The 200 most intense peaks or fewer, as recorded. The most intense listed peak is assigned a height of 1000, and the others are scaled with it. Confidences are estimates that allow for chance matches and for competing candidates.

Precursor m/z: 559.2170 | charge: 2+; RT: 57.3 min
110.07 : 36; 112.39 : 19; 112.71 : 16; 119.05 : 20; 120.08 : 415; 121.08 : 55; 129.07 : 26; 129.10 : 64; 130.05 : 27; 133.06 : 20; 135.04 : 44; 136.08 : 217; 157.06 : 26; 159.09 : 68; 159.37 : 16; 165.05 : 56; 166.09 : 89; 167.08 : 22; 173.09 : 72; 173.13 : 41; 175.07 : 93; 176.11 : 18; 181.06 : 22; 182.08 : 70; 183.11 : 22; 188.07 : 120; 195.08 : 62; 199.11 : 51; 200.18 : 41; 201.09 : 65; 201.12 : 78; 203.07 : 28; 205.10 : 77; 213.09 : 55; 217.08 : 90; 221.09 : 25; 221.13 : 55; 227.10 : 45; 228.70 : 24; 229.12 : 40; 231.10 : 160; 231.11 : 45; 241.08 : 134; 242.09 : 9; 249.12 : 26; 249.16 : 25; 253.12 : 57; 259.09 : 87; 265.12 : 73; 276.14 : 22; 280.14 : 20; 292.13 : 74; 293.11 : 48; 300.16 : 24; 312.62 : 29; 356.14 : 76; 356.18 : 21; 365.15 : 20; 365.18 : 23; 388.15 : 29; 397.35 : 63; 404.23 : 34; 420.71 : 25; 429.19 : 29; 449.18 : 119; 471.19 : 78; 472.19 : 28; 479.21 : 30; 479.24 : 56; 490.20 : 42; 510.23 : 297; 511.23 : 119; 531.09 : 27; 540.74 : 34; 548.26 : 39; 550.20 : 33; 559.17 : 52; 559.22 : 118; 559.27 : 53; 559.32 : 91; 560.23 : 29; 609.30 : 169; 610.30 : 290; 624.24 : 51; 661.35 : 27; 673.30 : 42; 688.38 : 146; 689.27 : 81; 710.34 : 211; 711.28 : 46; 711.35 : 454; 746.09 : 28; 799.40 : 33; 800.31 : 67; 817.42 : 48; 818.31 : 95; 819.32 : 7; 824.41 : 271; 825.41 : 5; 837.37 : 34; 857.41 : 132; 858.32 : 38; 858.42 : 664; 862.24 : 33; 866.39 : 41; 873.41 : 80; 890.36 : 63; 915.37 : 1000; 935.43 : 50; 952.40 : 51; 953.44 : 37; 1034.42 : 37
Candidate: DSPEEMHSW
Probability: 99%
Molecular formula: C47H64N12O18S
Monoisotopic mass: 1116.4182 Da
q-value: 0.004
Protein's organism: Homo sapiens
Precursor neutral mass: 1116.419 Da
Peak assignments: imm. H 110.07, imm. W 159.09, a2 175.07, b2 203.07, y1 205.10, y2 292.13, internal PEE 356.14, y3 429.19, y7-18(2+) 449.18, precursor(2+) 559.22, internal PEEMH 624.24, y5 689.27, internal PEEMHS 711.28, y6-18 800.31, y6 818.31, y6 isotope 819.32, y7 915.37

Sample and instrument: The specimen is from Homo sapiens. The sample: material: primary tumor tissue (large intestine); clinical group: colorectal adenocarcinoma; extract: HLA class I peptides (W6/32 immunoprecipitation). The peptides went into the measurement without being digested by a protease. What were the spectra measured on? Orbitrap Ascend.